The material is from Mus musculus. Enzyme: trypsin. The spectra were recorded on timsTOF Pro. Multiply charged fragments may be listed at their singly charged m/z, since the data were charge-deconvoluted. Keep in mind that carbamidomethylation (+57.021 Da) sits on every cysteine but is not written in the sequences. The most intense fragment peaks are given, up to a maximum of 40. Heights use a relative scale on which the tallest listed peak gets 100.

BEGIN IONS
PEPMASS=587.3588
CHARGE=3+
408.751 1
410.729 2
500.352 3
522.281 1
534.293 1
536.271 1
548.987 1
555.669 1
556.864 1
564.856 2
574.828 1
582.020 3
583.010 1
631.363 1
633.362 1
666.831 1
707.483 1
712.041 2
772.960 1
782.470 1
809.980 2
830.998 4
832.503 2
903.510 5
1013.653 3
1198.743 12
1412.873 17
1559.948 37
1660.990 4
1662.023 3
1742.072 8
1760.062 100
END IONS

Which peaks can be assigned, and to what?
500.35 (y4), 1013.65 (y8), 1198.74 (y10), 1412.87 (y11), 1559.95 (y12), 1660.99 (y13), 831.00 (y13(2+)), 633.36 (b5), 903.51 (b7), 1760.06 (p), 534.29 (internal TFK(hib)A)

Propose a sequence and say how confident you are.
- VTFK(hib)ANRPFLVLIR, probability 85%
- something else, probability 15%